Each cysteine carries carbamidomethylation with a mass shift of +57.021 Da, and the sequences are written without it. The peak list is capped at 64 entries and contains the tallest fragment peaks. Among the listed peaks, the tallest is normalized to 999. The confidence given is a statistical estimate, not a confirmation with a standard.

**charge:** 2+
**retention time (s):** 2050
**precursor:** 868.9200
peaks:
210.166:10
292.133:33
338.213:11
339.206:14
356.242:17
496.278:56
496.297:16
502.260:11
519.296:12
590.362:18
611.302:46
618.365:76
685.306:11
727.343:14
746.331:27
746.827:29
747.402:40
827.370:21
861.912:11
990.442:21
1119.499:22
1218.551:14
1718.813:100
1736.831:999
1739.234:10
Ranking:
  KVQYVEYTDDTFTK, 90%
Cleavages seen: 6 of 13
Measured neutral mass: 1735.825 Da
Order taken from the database: K1-Y4, T8-D9, T11-K14
Annotated peaks: 338.213 = b3-H2O+; 339.206 = b3-NH3+; 496.278 = y4+; 502.260 = b4-NH3+; 519.296 = b4+; 611.302 = y5+; 618.365 = b5+; 746.331 = y12-H2O++; 746.827 = y12-NH3++; 747.402 = b6+; 827.370 = y7+; 990.442 = y8+; 1119.499 = y9+; 1218.551 = y10+; 1736.831 = precursor+

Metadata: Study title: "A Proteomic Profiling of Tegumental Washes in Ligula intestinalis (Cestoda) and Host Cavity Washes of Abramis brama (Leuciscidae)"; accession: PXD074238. The study characterises the host–parasite interface between Ligula intestinalis plerocercoids and their fish host, the common bream. Proteomes of tegumental washes from the parasite surface and of body cavity washes from infected and uninfected bream were compared, with each sample run in duplicate. Experimental condition: extract: PBS wash with protease inhibitors. The peptides result from digestion with trypsin. The instrument in this experiment was timsTOF Pro.